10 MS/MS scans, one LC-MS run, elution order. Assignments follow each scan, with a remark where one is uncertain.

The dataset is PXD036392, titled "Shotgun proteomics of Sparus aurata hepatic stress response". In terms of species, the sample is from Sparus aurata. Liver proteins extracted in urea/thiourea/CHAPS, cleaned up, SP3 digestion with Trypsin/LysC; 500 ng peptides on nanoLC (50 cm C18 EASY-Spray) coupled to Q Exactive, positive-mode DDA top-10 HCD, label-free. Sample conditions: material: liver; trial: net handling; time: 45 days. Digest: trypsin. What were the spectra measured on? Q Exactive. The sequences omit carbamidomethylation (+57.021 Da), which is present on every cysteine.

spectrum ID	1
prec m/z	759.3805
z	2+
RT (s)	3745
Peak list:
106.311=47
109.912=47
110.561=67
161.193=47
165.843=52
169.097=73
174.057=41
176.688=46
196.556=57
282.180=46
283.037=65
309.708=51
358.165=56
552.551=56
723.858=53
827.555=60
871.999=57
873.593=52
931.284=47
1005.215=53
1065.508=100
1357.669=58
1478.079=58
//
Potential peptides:
1) APLNGPACSYVNVR	0.90
Monoisotopic mass: 1516.7456 Da
Precursor mass error: +0.5 ppm
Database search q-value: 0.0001
What each peak is: y9 (1065.508) | b2 (169.097) | y13++ (723.858) | b3 (282.180)

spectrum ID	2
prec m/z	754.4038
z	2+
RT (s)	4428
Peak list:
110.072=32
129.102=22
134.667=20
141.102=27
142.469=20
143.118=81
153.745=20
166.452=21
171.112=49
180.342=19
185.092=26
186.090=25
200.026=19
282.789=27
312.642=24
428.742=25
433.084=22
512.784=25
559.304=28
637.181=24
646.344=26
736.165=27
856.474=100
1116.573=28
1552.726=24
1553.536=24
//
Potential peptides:
1) GIEPSPAPLSPSDIK	0.90
Monoisotopic mass: 1506.7930 Da
Precursor mass error: +0.0 ppm
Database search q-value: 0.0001
What each peak is: y8 (856.474) | a2 (143.118) | b2 (171.112) | y5 (559.304) | y6 (646.344) | PS internal (185.092) | y10++ (512.784) | y8++ (428.742) | y1-H2O (129.102)

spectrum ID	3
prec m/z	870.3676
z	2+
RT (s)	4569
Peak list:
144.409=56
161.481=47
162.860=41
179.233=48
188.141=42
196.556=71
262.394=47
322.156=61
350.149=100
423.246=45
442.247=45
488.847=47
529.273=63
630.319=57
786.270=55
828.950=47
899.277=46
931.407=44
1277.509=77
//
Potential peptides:
1) YWLGCEGEDTPDAAR	0.90
Monoisotopic mass: 1738.7257 Da
Precursor mass error: -2.9 ppm
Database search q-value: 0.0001
What each peak is: b2 (350.149) | y12 (1277.509) | y5 (529.273) | a2 (322.156) | y6 (630.319) | y9 (931.407)

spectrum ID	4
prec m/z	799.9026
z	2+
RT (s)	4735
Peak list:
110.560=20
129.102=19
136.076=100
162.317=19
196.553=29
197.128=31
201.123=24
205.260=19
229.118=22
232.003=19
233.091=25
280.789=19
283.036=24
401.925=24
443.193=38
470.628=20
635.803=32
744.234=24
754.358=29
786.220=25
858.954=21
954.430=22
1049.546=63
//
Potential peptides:
1) EVYSAPVVTYEDVK	0.60
What each peak is: imm Y (136.076) | y9 (1049.546) | y6 (754.358) | a2 (201.123) | b2 (229.118) | y1-H2O (129.102)

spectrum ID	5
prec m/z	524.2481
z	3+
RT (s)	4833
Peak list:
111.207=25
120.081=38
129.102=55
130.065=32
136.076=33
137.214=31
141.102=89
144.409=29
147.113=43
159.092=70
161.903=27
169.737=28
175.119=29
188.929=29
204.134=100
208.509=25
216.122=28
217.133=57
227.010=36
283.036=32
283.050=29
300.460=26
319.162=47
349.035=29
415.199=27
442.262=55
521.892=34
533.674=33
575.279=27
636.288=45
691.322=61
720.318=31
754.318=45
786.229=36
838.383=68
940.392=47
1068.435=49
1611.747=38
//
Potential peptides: no peptide assigned

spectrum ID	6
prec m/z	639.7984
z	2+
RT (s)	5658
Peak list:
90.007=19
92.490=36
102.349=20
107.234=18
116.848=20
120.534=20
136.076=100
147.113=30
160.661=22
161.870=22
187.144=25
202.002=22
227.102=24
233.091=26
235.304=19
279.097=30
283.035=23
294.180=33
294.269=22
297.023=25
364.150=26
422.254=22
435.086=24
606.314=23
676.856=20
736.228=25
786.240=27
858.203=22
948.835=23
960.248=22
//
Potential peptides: no confident match

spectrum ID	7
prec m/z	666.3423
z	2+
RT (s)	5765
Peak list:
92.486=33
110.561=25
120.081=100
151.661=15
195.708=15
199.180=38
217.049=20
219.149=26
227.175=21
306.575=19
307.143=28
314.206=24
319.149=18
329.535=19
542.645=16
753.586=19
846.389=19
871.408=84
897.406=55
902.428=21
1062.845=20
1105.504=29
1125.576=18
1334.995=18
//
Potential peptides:
1) LLSFPLNDCPR	0.90
Monoisotopic mass: 1330.6704 Da
Precursor mass error: -0.2 ppm
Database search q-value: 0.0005
What each peak is: imm F (120.081) | y7 (871.408) | a2 (199.180) | y9 (1105.504) | b3 (314.206) | b2 (227.175)

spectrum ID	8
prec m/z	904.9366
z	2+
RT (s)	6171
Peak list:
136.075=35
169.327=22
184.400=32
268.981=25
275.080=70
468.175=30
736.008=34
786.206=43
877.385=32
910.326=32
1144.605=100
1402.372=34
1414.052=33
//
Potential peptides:
1) NCGYAVPTQCIDGILK	0.60
What each peak is: y10 (1144.605) | b2 (275.080) | imm Y (136.075)

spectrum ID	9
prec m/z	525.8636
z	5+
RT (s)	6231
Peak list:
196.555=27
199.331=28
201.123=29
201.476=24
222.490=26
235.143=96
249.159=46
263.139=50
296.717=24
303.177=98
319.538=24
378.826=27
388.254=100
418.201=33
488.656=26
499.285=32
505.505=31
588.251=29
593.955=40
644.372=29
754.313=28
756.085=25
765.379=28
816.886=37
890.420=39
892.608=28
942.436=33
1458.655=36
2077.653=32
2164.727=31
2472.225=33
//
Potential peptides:
1) VYLEEHHPDRVQEFMAGAQGALK	0.60
What each peak is: y4 (388.254) | a2 (235.143) | b2 (263.139) | b14+++ (593.955) | b14++ (890.420) | b13++ (816.886) | y5-NH3 (499.285) | y7 (644.372)

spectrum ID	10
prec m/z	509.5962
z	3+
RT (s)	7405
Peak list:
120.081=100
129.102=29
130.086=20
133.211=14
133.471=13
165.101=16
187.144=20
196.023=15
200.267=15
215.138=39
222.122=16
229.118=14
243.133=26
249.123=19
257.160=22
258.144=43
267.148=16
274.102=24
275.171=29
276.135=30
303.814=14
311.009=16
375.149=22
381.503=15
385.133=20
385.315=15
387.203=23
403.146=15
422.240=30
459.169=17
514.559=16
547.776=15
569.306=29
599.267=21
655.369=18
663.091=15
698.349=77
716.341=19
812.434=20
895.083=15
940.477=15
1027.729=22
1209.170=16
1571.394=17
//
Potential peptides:
1) ITTGDEVIEFFQK	0.99
Monoisotopic mass: 1525.7664 Da
Precursor mass error: +0.2 ppm
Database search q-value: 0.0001
What each peak is: imm F (120.081) | y5 (698.349) | y2-NH3 (258.144) | b2 (215.138) | y3 (422.240) | FQ internal (276.135) | y1-H2O (129.102) | y4 (569.306) | y2 (275.171) | IE internal (243.133) | TGD internal (274.102) | y2-H2O (257.160) | TTGD internal (375.149) | b6-H2O (599.267) | a2 (187.144) | y1-NH3 (130.086) | b7 (716.341) | TGDE internal (403.146) | EV internal (229.118)